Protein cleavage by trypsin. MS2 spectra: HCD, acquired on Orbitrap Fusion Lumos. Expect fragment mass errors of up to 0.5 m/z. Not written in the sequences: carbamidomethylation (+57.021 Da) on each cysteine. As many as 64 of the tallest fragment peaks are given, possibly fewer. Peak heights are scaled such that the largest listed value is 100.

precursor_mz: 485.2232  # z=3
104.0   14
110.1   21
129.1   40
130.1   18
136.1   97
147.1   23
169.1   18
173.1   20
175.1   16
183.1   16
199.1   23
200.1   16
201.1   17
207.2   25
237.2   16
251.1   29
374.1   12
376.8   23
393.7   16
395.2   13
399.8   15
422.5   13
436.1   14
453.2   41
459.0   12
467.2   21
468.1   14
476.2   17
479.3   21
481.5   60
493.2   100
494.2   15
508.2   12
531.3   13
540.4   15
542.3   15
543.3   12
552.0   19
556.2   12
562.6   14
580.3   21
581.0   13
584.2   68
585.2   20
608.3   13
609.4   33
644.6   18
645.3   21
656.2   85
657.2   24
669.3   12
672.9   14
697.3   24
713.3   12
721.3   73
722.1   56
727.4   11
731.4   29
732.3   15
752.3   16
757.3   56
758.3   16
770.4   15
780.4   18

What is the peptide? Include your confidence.
1. HLSDMLTYGCTR	0.99

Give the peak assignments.
493.2 -> y4, 136.1 -> Imm-Y, 656.2 -> y5, 584.2 -> b5, 481.5 -> b8++, 757.3 -> y6, 453.2 -> b4, 251.1 -> b2, 697.3 -> b6, 657.2 -> y5 M+1, 585.2 -> b5 M+1, 780.4 -> b7-H2O, 175.1 -> y1, 758.3 -> y6 M+1, 494.2 -> y4 M+1, 399.8 -> b7++, 436.1 -> y3, 104.0 -> Imm-M, 556.2 -> a5

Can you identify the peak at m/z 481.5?
The peak at m/z 481.5 comes from b8++, that is, the first 8 residues (HLSDMLTY), charge 2+.

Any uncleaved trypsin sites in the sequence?
None present.

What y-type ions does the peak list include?
y1, y3, y4, y5 and y6.

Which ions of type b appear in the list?
b2, b4, b5, b6, b7 and b8.